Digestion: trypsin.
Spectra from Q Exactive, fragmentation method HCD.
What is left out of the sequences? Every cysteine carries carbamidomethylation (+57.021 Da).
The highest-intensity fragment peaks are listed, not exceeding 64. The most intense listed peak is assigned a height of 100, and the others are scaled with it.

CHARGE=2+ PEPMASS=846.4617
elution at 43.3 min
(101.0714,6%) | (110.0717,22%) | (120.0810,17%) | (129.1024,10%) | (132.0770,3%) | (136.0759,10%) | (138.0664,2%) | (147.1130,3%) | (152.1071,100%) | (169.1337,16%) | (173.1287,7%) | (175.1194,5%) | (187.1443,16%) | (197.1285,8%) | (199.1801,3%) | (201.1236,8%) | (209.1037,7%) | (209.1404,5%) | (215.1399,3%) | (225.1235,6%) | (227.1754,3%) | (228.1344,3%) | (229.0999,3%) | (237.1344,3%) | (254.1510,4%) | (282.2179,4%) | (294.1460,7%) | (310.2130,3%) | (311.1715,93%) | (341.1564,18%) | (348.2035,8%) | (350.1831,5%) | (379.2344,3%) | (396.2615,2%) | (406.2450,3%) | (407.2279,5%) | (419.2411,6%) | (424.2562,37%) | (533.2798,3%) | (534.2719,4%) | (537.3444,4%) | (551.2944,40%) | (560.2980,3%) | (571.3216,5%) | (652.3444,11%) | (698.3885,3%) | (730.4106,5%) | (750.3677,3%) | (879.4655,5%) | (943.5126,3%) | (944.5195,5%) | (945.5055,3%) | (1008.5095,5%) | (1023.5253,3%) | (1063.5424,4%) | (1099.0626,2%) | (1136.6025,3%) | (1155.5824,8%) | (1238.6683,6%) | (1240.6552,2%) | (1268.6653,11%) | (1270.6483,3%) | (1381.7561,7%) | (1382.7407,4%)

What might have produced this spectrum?
1) NK[Crotonyl]ILFENLTPLHAN (strong)

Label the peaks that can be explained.
m/z 110.0717: Imm-H
m/z 120.0810: Imm-F
m/z 187.1443: int LT-CO
m/z 197.1285: int LT-H2O
m/z 199.1801: int IL-CO
m/z 209.1037: int HA
m/z 215.1399: int LT
m/z 227.1754: int IL
m/z 228.1344: int NL
m/z 282.2179: int K[Crotonyl]I-CO
m/z 294.1460: b2-NH3
m/z 310.2130: int K[Crotonyl]I
m/z 311.1715: b2
m/z 341.1564: y3
m/z 348.2035: int PLH
m/z 396.2615: a3
m/z 406.2450: b3-H2O
m/z 407.2279: b3-NH3
m/z 419.2411: int PLHA
m/z 424.2562: b3
m/z 534.2719: y5-NH3
m/z 537.3444: b4
m/z 551.2944: y5
m/z 571.3216: b9++
m/z 652.3444: y6
m/z 879.4655: y8
m/z 1008.5095: y9
m/z 1155.5824: y10
m/z 1238.6683: b10
m/z 1268.6653: y11
m/z 1381.7561: y12

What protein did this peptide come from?
Transcription termination factor Rho (rho, P0AG32), residues 129 to 142.